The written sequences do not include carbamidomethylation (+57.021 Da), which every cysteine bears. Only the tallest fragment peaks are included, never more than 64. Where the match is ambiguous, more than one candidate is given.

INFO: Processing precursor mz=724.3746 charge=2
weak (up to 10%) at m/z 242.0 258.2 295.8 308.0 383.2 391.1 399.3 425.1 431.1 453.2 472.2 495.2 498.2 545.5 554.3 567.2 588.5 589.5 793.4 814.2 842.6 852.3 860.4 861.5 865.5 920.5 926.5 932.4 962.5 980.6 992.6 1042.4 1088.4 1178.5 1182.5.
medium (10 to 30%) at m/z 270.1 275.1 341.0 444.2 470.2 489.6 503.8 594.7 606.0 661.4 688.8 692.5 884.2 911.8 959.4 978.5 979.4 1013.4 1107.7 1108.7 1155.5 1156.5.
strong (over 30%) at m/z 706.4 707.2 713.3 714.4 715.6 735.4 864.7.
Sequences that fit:
#1 DPGAEDKFIQISK (prob. 90%)
Modified residues: none
Monoisotopic mass: 1446.7355 Da
Intensity explained: 28%
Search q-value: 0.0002
Protein match: DnaJ homolog subfamily C member 16 (DNAJC16, Q9Y2G8)
Residues: 63-75
Peak identities:
715.6 → p-H2O++
735.4 → y6
713.3 → b7
978.5 → y8
1107.7 → y9
270.1 → b3
341.0 → b4
1108.7 → y9 isotope
470.2 → b5
860.4 → b8
567.2 → b6-H2O
554.3 → y9++
588.5 → y5
242.0 → a3
1178.5 → y10

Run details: The material is from Homo sapiens. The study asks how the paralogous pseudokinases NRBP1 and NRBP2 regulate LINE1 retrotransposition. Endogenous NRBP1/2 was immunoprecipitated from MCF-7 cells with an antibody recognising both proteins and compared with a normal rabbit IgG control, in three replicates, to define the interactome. Conditions of this sample: strain: MCF-7; material: cells; extract: immunoprecipitate, in-gel trypsin digest. Peptides were generated by digestion with trypsin. Fragment m/z values are accurate only to about 0.5.